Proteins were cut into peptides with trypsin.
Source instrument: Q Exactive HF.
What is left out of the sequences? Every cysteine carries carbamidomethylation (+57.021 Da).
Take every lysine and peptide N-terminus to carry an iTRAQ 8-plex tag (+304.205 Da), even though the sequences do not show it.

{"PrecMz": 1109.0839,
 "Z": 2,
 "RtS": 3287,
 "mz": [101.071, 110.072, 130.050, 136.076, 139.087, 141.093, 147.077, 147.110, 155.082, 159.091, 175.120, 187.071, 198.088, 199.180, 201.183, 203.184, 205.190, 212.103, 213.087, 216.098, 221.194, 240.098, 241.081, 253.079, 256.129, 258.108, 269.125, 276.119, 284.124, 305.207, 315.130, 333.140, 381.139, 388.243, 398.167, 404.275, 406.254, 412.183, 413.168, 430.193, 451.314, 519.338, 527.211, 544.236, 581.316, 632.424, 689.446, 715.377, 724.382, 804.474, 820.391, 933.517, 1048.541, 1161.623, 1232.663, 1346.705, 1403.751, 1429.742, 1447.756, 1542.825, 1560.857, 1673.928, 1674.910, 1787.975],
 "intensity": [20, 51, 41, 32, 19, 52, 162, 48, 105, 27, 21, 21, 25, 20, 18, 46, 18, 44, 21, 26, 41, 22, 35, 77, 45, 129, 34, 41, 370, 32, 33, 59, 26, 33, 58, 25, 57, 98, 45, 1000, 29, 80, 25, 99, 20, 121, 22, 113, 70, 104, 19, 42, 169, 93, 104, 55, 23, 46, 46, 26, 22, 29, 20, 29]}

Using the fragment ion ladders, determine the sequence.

For the precursor at m/z 1109.0839 in charge state 2+, the neutral mass is 2216.153 Da.

y series, read from the C-terminus, beginning at water plus a proton (19.018):
y1 147.077: +128.059 = Q
y2 276.119: +129.042 = E
y3 333.140: +57.021 = G
y4 430.193: +97.053 = P
y5 544.236: +114.043 = N
The last y ion falls 1672.92 short of MH+, which corresponds to a stretch of undetermined residues

b ladder (N-terminus first), start = proton (1.007):
b1 406.254: +405.247 = T with the terminal +304.21
b2 519.338: +113.084 = L/I
b3 632.424: +113.086 = L/I
b4 689.446: +57.022 = G
b5 804.474: +115.028 = D
b6 933.517: +129.043 = E
b7 1048.541: +115.024 = D
b8 1161.623: +113.082 = L/I
b9 1232.663: +71.040 = A
b10 1346.705: +114.042 = N
b11 1447.756: +101.051 = T
b12 1560.857: +113.101 = L/I
b13 1673.928: +113.071 = L/I
b14 1787.975: +114.047 = N

The matched sequence, TLLGDEDLANTILNPGEQ, has a theoretical mass of 2216.148 Da. These steps cannot tell L from I.

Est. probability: 0.99
Identified fragments: 430.193 [y4], 284.124 [PGE internal], 1048.541 [b7], 147.077 [y1], 258.108 [y2-H2O], 632.424 [b3], 155.082 [PG internal], 804.474 [b5], 1232.663 [b9], 544.236 [y5], 412.183 [y4-H2O], 1161.623 [b8], 519.338 [b2], 333.140 [y3], 398.167 [NPGE internal], 406.254 [b1], 1346.705 [b10], 1429.742 [b11-H2O], 1447.756 [b11], 413.168 [y4-NH3], 212.103 [NP internal], 933.517 [b6], 130.050 [y1-NH3], 276.119 [y2], 269.125 [NPG internal], 315.130 [y3-H2O], 1673.928 [b13], 1787.975 [b14], 216.098 [NT internal], 1542.825 [b12-H2O], 527.211 [y5-NH3], 198.088 [NT-H2O internal], 689.446 [b4], 1560.857 [b12], 187.071 [GE internal], 101.071 [imm(Q)]